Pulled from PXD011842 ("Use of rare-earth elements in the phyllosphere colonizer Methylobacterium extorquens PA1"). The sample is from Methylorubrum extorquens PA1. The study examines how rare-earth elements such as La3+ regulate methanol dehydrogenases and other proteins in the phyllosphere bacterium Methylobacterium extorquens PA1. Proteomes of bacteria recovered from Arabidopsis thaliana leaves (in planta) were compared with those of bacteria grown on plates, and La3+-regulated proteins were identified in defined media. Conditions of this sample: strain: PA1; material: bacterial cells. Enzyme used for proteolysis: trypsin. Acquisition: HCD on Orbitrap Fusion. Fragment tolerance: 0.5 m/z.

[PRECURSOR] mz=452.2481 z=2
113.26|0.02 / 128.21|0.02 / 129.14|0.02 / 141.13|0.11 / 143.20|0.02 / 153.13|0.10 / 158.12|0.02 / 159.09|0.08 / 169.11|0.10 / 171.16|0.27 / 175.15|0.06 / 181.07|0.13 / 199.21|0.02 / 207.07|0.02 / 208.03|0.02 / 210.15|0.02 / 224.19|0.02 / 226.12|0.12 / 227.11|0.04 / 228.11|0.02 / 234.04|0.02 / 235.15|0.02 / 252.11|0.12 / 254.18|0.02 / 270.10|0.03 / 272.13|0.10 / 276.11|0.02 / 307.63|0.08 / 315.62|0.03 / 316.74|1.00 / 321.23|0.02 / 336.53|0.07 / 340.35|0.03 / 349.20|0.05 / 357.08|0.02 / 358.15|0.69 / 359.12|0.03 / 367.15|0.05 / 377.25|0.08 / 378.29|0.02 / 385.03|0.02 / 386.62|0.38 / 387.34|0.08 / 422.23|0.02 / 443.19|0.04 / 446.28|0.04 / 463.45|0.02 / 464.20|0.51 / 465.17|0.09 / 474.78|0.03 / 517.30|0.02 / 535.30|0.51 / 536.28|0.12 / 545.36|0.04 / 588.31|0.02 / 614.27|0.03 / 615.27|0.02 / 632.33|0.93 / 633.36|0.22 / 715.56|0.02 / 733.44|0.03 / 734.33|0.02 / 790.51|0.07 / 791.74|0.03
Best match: LGTPASTTR (firm)
Mods: none
Molecular formula: C37H66N12O14
Theoretical neutral mass: 902.4821 Da
Bond coverage: 7 of 8
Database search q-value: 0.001
Source protein: Serine hydroxymethyltransferase (glyA, A9VYW6)
Protein's organism: Methylorubrum extorquens
Order not shown by the fragments: none
Identified fragments:
113.26|0.02 unknown / 128.21|0.02 unknown / 129.14|0.02 unknown / 141.13|0.11 unknown / 143.20|0.02 a2 / 153.13|0.10 b2-H2O / 158.12|0.02 unknown / 159.09|0.08 unknown / 169.11|0.10 unknown / 171.16|0.27 b2 / 175.15|0.06 y1 / 181.07|0.13 unknown / 199.21|0.02 unknown / 207.07|0.02 unknown / 208.03|0.02 unknown / 210.15|0.02 unknown / 224.19|0.02 unknown / 226.12|0.12 unknown / 227.11|0.04 unknown / 228.11|0.02 unknown / 234.04|0.02 unknown / 235.15|0.02 unknown / 252.11|0.12 unknown / 254.18|0.02 b3-H2O / 270.10|0.03 unknown / 272.13|0.10 b3 / 276.11|0.02 unknown / 307.63|0.08 unknown / 315.62|0.03 unknown / 316.74|1.00 y6++ / 321.23|0.02 unknown / 336.53|0.07 unknown / 340.35|0.03 unknown / 349.20|0.05 unknown / 357.08|0.02 unknown / 358.15|0.69 unknown / 359.12|0.03 unknown / 367.15|0.05 unknown / 377.25|0.08 y3 / 378.29|0.02 y3 13C / 385.03|0.02 unknown / 386.62|0.38 unknown / 387.34|0.08 unknown / 422.23|0.02 b5-H2O / 443.19|0.04 unknown / 446.28|0.04 y4-H2O / 463.45|0.02 unknown / 464.20|0.51 y4 / 465.17|0.09 y4 13C / 474.78|0.03 unknown / 517.30|0.02 y5-H2O / 535.30|0.51 y5 / 536.28|0.12 y5 13C / 545.36|0.04 unknown / 588.31|0.02 unknown / 614.27|0.03 y6-H2O / 615.27|0.02 unknown / 632.33|0.93 y6 / 633.36|0.22 y6 13C / 715.56|0.02 unknown / 733.44|0.03 y7 / 734.33|0.02 unknown / 790.51|0.07 y8 / 791.74|0.03 unknown